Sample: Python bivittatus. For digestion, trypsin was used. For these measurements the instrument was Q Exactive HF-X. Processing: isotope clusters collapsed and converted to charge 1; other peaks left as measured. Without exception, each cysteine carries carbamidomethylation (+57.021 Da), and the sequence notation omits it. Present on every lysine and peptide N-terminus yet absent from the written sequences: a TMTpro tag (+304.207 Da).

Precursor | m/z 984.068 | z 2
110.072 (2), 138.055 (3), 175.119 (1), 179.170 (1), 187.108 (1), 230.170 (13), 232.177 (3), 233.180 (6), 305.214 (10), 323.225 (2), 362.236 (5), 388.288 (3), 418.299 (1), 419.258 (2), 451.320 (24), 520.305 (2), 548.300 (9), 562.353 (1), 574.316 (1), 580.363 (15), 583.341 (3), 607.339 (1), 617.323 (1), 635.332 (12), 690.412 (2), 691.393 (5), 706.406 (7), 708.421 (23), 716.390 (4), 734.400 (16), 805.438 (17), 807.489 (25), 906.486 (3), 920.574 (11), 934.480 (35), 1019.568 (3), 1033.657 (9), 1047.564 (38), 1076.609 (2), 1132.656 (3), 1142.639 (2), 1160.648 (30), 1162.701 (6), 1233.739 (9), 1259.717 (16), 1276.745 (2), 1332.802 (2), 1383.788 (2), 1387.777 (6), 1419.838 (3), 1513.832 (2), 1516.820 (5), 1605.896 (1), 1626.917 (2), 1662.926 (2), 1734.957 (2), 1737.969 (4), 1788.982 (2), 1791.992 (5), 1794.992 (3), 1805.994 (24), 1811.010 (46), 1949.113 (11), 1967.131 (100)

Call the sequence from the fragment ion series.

A precursor at m/z 984.068 with charge 2+ means a neutral mass of 1966.121 Da.

The y-ion series, read from the C-terminus, with a start of 19.018 (water plus a proton):
y1 451.320: +432.302 = K(+304.21)
y2 580.363: +129.043 = E
y3 708.421: +128.058 = Q
y4 807.489: +99.068 = V
y5 920.574: +113.085 = L/I
y6 1033.657: +113.083 = L/I
y7 1162.701: +129.044 = E
y8 1233.739: +71.038 = A
y9 1332.802: +99.063 = V
y10 1419.838: +87.036 = S
y12 1605.896: +186.058 = a gap that could be A + D, or E + G
Intact peptide (MH+) less the final y ion: 361.23 = G with the terminal +304.21

From the N-terminus, the b series, with one proton (1.007) as its origin:
b1 362.236: +361.229 = G with the terminal +304.21
b2 419.258: +57.022 = G
b3 548.300: +129.042 = E
b4 635.332: +87.032 = S
b5 734.400: +99.068 = V
b6 805.438: +71.038 = A
b7 934.480: +129.042 = E
b8 1047.564: +113.084 = L/I
b9 1160.648: +113.084 = L/I
b10 1259.717: +99.069 = V
b11 1387.777: +128.060 = Q
b12 1516.820: +129.043 = E
Last b ion to MH+ minus water: 432.30 = K(+304.21)

Matched to GGESVAELIVQEK, 1966.123 Da calc. The steps do not tell L from I, so the letters chosen there are not shown by the ladders.

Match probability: 99%
Fragment matches: 1967.13 [precursor] | 1047.56 [b8] | 934.48 [b7] | 1160.65 [b9] | 807.49 [y4] | 451.32 [y1] | 708.42 [y3] | 805.44 [b6] | 1259.72 [b10] | 734.40 [b5] | 580.36 [y2] | 635.33 [b4] | 920.57 [y5] | 305.21 [whole tag] | 548.30 [b3] | 1233.74 [y8] | 1033.66 [y6] | 706.41 [a5] | 1387.78 [b11] | 1162.70 [y7] | 1516.82 [b12] | 362.24 [b1] | 691.39 [y3-17] | 716.39 [b5-18] | 1419.84 [y10] | 1019.57 [a8] | 1132.66 [a9] | 906.49 [a7] | 419.26 [b2] | 1332.80 [y9] | 690.41 [y3-18] | 520.31 [a3] | 1142.64 [b9-18] | 607.34 [a4] | 562.35 [y2-18] | 1605.90 [y12] | 187.11 [int SV] | 617.32 [b4-18]